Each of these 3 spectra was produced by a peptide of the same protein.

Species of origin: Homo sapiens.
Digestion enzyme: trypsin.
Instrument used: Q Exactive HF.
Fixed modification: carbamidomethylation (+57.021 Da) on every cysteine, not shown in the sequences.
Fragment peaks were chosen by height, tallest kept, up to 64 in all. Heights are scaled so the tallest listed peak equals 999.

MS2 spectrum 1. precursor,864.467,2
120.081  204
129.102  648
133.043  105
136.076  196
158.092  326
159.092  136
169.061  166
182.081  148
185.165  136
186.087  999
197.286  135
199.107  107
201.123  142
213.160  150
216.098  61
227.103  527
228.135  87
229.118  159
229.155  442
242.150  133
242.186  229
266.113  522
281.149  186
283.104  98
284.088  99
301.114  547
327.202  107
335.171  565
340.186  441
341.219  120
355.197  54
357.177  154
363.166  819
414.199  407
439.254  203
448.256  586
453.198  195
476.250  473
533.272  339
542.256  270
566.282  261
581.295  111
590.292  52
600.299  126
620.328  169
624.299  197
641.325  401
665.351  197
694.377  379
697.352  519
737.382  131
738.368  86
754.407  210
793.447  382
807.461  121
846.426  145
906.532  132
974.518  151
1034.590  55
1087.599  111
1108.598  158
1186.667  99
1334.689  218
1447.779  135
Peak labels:
182.081 y1 +Y
281.149 y2 +V
620.328 y5 +PEL
846.426 y7 +PE
974.518 y8 +K
1087.599 y9 +L
1186.667 y10 +V
186.087 b2 +NA
301.114 b3 +D
414.199 b4 +L
542.256 b5 +Q
641.325 b6 +V
754.407 b7 +L
1108.598 b10 +KPE
1334.689 b12 +PE
1447.779 b13 +L
169.061 b2-NH3
283.104 b3-H2O
284.088 b3-NH3
624.299 b6-NH3
737.382 b7-NH3
158.092 a2
340.186 internal PEL
341.219 internal LQV
355.197 internal KPE
357.177 internal DLQ
439.254 internal PELV
453.198 internal PEPE
566.282 internal PEPEL
665.351 internal PEPELV
136.076 Imm-Y
What it could be: {"NADLQVLKPEPELVY": "99%"}

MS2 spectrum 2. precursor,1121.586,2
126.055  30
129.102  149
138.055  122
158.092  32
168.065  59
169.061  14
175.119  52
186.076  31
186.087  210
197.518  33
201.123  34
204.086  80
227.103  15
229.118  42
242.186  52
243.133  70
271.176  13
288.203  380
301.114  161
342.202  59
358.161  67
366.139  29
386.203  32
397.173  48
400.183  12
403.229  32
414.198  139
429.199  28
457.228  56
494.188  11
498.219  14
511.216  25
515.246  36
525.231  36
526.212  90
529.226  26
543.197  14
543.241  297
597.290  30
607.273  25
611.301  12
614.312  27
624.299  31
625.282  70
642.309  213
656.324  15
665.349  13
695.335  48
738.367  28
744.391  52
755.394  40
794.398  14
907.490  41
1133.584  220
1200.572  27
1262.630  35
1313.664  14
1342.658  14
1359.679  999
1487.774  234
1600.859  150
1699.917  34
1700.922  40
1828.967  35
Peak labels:
175.119 y1 +R
288.203 y2 +L
403.229 y3 +D
695.335 y5 +YE
794.398 y6 +V
907.490 y7 +L
1133.584 y9 +PE
1262.630 y10 +E
1359.679 y11 +P
1487.774 y12 +K
744.391 y12 2+
1600.859 y13 +L
1699.917 y14 +V
1828.967 y15 +Q(+0.98)
186.087 b2 +NA
301.114 b3 +D
414.198 b4 +L
543.241 b5 +Q(+0.98)
642.309 b6 +V
755.394 b7 +L
271.176 y2-NH3
386.203 y3-NH3
515.246 y4-NH3
1342.658 y11-NH3
169.061 b2-NH3
397.173 b4-NH3
525.231 b5-H2O
526.212 b5-NH3
624.299 b6-H2O
625.282 b6-NH3
738.367 b7-NH3
158.092 a2
614.312 a6
201.123 internal DL-CO
227.103 internal PE
229.118 internal DL
242.186 internal LK
243.133 internal LQ(+0.98)
342.202 internal LQ(+0.98)V
358.161 internal DLQ(+0.98)
429.199 internal ADLQ(+0.98)
457.228 internal DLQ(+0.98)V
665.349 internal PEPELV
1700.922 y14 isotope
What it could be: {"NADLQ(+0.98)VLKPEPELVYEDLR": "99%"}

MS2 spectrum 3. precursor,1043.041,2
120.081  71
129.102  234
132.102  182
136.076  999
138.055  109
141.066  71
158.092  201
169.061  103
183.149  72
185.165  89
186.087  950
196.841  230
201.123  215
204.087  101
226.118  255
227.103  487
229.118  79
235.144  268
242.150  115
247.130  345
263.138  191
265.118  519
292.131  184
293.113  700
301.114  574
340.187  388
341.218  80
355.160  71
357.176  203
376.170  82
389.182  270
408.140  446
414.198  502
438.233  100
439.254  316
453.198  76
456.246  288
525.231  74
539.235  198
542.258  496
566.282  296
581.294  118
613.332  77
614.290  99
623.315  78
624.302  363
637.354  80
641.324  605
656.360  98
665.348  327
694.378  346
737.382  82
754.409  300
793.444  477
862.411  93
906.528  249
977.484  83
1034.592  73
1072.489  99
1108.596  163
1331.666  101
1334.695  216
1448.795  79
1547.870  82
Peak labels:
132.102 y1 +L
247.130 y2 +D
376.170 y3 +E
539.235 y4 +Y
977.484 y8
1331.666 y11 +KPE
186.087 b2 +NA
301.114 b3 +D
414.198 b4 +L
542.258 b5 +Q
641.324 b6 +V
754.409 b7 +L
1108.596 b10 +KPE
1334.695 b12 +PE
229.118 y2-H2O
862.411 y7-H2O
169.061 b2-NH3
525.231 b5-NH3
623.315 b6-H2O
624.302 b6-NH3
737.382 b7-NH3
158.092 a2
613.332 a6
227.103 internal PE
235.144 internal VY-CO
242.150 internal LQ
263.138 internal VY
265.118 internal YE-CO
293.113 internal YE
340.187 internal PEL
341.218 internal LQV
357.176 internal DLQ
408.140 internal YED
439.254 internal PELV
453.198 internal PEPE
456.246 internal DLQV
566.282 internal PEPEL
665.348 internal PEPELV
136.076 Imm-Y
What it could be: {"NADLQVLKPEPELVYEDL": "99%"}

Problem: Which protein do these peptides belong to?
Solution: Polymeric immunoglobulin receptor (PIGR, P01833).

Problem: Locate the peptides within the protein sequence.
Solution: NADLQVLKPEPELVY (232-246), NADLQVLKPEPELVYEDL (232-249), NADLQVLKPEPELVYEDLR (232-250).

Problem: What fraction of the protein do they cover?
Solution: Coverage = 19/764 residues = 2%.